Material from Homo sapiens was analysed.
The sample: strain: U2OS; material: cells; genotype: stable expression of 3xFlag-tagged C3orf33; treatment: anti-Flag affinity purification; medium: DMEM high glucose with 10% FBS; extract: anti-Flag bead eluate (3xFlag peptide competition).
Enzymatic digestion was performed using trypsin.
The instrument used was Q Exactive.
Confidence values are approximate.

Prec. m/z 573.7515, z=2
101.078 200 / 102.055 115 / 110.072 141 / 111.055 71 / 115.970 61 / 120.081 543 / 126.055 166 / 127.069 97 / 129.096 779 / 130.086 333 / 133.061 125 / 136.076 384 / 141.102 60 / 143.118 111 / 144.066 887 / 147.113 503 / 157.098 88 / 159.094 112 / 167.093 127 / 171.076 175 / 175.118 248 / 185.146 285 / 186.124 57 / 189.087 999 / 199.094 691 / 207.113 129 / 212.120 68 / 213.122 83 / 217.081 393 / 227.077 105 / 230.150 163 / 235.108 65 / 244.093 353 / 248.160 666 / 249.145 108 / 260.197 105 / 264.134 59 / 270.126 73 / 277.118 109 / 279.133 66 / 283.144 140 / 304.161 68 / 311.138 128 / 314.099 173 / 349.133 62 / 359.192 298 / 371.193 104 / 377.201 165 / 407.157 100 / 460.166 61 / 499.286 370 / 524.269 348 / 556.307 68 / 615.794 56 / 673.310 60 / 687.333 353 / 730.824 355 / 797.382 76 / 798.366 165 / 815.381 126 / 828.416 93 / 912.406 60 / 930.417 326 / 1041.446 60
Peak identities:
147.11: y1 +K
248.16: y2 +T
377.20: y3 +E
524.27: y4 +F
687.33: y5 +Y
815.38: y6 +Q
930.42: y7 +D
217.08: b2 +DT
460.17: b4 +DQ
130.09: y1-17
230.15: y2-18
359.19: y3-18
797.38: y6-18
798.37: y6-17
912.41: y7-18
314.10: b3-18
189.09: a2
244.09: int DQ
277.12: int FE
283.14: int YF-28
311.14: int YF
407.16: int DQY
102.06: E immonium
120.08: F immonium
136.08: Y immonium
Match: DTDQYFETK (confidence 99%)
Theoretical neutral mass: 1145.4877 Da
Explained intensity: 52%
Bonds covered: 7 of 8
Neutral mass: 1145.488 Da
Stretches of unproven order: D1-T2